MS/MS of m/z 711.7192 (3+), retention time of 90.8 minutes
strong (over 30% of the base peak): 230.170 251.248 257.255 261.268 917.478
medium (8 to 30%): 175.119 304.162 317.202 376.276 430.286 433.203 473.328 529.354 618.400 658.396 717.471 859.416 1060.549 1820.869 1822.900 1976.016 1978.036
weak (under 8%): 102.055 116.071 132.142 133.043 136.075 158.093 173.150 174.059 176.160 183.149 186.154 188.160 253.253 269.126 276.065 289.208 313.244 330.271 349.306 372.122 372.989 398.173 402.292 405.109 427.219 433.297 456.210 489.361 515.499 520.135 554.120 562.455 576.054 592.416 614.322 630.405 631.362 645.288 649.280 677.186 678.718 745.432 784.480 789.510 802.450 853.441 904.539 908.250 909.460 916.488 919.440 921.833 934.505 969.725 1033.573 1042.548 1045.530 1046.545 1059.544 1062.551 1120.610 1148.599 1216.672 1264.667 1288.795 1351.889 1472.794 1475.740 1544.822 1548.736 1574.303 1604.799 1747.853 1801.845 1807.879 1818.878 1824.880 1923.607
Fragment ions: 175.119 is y1, 304.162 is y2, 433.203 is y3, 649.280 is y5, 859.416 is y7, 1216.672 is y8, 1604.799 is y12, 317.202 is b1, 430.286 is b2, 529.354 is b3, 658.396 is b4, 745.432 is b5, 802.450 is b6, 917.478 is b7, 158.093 is y1-17, 289.208 is a1, 402.292 is a2, 630.405 is a4, 427.219 is PLTD internal, 102.055 is immonium E, 230.170 is whole tag
Possible identities:
1) [TMT6plex]-SIVESGDK[TMT6plex]PLTDEER	0.99
Modifications: a TMT 6/10/11-plex tag on the N-terminus and a TMT 6/10/11-plex tag on K8; Molecular formula: C85[13C]8H155N21[15N]2O33; Monoisotopic mass: 2132.1367 Da; Error: -0.4 ppm; Intensity explained: 32%; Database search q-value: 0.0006; Order not shown by the fragments: P9-L10, T11-D12

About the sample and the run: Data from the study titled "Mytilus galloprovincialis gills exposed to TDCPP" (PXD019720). Biological source: Mytilus galloprovincialis. Recorded for this sample: run type: fraction series; material: gills; mixed conditions: control, solvent control (acetone) and TDCPP 10 µg/L at 7 and 28 days; extract: high pH reversed-phase peptide fraction; fraction: fraction 3. The protease used was trypsin. Instrument of acquisition: LTQ Orbitrap Elite.